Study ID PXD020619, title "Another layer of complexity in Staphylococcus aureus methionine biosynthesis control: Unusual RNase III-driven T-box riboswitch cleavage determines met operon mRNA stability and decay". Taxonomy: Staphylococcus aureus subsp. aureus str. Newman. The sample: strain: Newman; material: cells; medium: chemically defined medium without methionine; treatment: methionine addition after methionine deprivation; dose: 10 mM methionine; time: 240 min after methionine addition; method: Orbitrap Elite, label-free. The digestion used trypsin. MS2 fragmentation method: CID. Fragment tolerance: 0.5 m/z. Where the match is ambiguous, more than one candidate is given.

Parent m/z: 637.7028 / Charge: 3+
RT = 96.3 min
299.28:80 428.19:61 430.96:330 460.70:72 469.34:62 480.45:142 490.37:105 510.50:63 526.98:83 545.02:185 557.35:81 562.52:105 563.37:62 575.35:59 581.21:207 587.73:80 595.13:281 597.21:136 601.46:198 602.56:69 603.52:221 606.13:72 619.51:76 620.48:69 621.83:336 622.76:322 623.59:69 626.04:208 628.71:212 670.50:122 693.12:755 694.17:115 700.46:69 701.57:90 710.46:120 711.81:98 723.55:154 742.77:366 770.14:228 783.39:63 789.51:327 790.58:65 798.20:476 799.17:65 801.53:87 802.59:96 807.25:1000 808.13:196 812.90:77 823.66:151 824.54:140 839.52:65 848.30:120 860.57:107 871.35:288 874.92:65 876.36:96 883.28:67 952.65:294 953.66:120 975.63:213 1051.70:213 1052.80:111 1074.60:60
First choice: (cam)-LKEVPVHVELISYISK
Assignment confidence: 75%
Next best: LK(cam)EVPVHVELISYISK (confidence 10%)
Observed mass: 1910.087 Da
Identified fragments, assuming the first: 597.21 is y5 | 710.46 is y6 | 823.66 is y7 | 952.65 is y8 | 1051.70 is y9 | 595.13 is y10^2 | 693.12 is y12^2 | 742.77 is y13^2 | 807.25 is y14^2 | 871.35 is y15^2 | 581.21 is y15^3 | 299.28 is b2 | 428.19 is b3 | 723.55 is b6 | 860.57 is b7 | 430.96 is b7^2 | 480.45 is b8^2 | 545.02 is b9^2 | 601.46 is b10^2 | 701.57 is b12^2 | 839.52 is b14^2 | 883.28 is b15^2 | 798.20 is y14-H2O^2 | 953.66 is y8 M+1 | 1052.80 is y9 M+1